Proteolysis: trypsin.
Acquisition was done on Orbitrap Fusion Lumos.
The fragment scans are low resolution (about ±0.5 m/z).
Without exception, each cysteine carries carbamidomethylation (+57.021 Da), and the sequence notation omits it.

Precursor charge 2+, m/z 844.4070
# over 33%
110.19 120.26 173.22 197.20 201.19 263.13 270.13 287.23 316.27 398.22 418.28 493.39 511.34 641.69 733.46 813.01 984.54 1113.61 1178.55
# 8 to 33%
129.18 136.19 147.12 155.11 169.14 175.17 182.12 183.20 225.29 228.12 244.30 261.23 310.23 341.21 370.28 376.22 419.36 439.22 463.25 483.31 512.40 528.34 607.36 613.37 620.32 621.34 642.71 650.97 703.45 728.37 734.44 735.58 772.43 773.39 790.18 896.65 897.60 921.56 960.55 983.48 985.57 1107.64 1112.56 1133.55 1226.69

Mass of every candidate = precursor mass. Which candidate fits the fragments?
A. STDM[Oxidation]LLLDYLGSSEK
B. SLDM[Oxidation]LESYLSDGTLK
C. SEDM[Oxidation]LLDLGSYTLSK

(B)
The b and y ion matches total 3 for A, 11 for B and 2 for C.

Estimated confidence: confident
Fragment ions: 173.22: a2, 316.27: b3, 418.28: y4, 201.19: b2, 733.46: y7, 983.48: y9, 620.32: y6, 613.37: y11(2+), 136.19: imm. Y, 1112.56: y10, 463.25: b4, 129.18: y1-18, 147.12: y1, 183.20: b2-18